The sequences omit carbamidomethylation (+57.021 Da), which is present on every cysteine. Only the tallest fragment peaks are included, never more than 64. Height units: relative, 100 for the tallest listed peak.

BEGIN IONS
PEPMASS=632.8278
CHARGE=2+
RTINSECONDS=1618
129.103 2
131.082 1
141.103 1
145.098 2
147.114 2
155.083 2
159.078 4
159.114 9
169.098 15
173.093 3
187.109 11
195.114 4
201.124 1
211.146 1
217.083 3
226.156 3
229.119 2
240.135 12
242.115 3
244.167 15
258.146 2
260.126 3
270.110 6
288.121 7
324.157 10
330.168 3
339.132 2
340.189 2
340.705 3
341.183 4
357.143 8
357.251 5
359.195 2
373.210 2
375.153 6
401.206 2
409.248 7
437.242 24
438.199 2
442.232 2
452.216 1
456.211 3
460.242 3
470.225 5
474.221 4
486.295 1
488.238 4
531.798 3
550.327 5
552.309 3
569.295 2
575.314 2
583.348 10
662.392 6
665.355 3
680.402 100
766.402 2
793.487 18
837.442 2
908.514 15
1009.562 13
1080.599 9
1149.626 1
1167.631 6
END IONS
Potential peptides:
1) AENLLDGPPNPK - 90%
Elemental formula: C55H89N15O19
Error: -3.8 ppm
Share of listed intensity explained: 8%
Protein match: CREB-binding protein (CREBBP, Q92793)
Protein positions: 2-13
Peak identities: y1-H2O+ (129.103) | y1+ (147.114) | a2+ (173.093) | y2-H2O+ (226.156) | y2+ (244.167) | y3-NH3+ (341.183) | y5+ (552.309) | y8+ (837.442)

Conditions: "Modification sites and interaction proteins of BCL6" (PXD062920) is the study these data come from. The analysed material came from Homo sapiens. Conditions of this sample: material: BCL6 immunocomplex gel band; extract: BCL6 immunoprecipitation, in-gel trypsin digest; treatment: bait: BCL6. Protease used: trypsin. These are HCD spectra acquired on Orbitrap Fusion Lumos.